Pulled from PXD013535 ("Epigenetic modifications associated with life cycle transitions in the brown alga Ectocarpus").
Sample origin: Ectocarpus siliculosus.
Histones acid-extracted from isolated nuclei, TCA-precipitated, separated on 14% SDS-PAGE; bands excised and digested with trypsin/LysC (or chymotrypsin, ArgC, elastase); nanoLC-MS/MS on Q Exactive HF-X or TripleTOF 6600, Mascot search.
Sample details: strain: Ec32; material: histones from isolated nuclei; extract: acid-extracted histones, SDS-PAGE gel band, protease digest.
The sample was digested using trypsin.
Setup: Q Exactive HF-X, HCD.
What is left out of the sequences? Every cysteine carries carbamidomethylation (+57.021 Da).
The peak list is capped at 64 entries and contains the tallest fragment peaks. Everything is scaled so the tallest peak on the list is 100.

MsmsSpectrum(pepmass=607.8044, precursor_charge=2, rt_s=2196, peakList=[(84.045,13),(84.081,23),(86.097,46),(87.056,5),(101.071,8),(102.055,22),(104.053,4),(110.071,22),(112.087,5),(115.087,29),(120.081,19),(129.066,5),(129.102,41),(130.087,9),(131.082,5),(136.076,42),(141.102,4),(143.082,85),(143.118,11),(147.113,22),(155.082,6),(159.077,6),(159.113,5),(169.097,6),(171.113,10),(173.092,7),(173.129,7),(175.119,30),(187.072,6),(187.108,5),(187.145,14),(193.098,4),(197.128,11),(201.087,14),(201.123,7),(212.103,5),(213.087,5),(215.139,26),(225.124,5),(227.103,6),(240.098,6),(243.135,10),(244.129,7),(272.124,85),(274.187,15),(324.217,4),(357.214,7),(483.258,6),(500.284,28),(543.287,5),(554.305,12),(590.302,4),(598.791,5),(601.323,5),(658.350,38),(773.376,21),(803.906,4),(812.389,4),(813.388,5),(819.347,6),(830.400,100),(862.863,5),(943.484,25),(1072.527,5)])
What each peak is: 830.400 -> y8, 143.082 -> b2, 272.124 -> b3, 86.097 -> imm L/I, 658.350 -> y6, 175.119 -> y1, 115.087 -> a2, 500.284 -> y4, 215.139 -> int EI-CO, 943.484 -> y9, 102.055 -> imm E, 773.376 -> y7, 274.187 -> y2, 201.087 -> int AE, 84.045 -> imm E-H2O, 143.118 -> int IG-CO, 243.135 -> int EI, 171.113 -> int IG, 173.092 -> int AE-CO, 244.129 -> a3, 227.103 -> int PE, 159.077 -> int GT, 483.258 -> y4-NH3, 225.124 -> int EI-H2O, 1072.527 -> y10, 131.082 -> int GT-CO, 112.087 -> imm R-NH3
ID: AAEIGDGTPEVR 0.99
Explained intensity: 65%
Bond coverage: 8 of 11
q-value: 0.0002
From protein: Uncharacterized protein (Esi_0339_0009, D7FY27)
Position in protein: 518-529
Observed mass: 1213.594 Da
Order taken from the database: G7-T8, P9-E10